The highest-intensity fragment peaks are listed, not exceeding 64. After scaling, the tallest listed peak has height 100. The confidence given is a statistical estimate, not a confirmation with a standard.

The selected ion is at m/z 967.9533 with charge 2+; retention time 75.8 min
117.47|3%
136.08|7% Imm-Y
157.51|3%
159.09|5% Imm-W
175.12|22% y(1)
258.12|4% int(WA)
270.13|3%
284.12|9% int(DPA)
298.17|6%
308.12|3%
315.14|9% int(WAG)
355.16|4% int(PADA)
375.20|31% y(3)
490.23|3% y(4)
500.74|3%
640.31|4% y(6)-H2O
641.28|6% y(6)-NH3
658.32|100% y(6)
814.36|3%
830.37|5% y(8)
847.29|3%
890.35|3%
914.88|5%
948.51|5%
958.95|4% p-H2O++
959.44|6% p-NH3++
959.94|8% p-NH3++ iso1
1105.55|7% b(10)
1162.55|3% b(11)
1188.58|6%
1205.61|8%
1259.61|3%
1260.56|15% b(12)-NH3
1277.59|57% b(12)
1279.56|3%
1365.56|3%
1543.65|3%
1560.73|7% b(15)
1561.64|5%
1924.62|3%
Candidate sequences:
#1 RWAGVSGYVEGDPADAER, probability 90%
Modified residues: none; Formula: C83H123N25O29; Theoretical neutral mass: 1933.8919 Da; Precursor error: +0.1 ppm; Peptide ends: one end was not made by the enzyme; Order not fixed by the main ion series: R1-E10, P13-A14, A16-E17

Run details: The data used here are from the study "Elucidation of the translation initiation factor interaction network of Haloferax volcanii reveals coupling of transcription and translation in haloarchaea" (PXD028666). The material is from Haloferax volcanii. Sample conditions: material: cytoplasmic extract, nickel affinity eluate; extract: His6-tag co-affinity isolation, tryptic digest. The digestion used trypsin. Which instrument and fragmentation? LTQ Orbitrap Velos and HCD.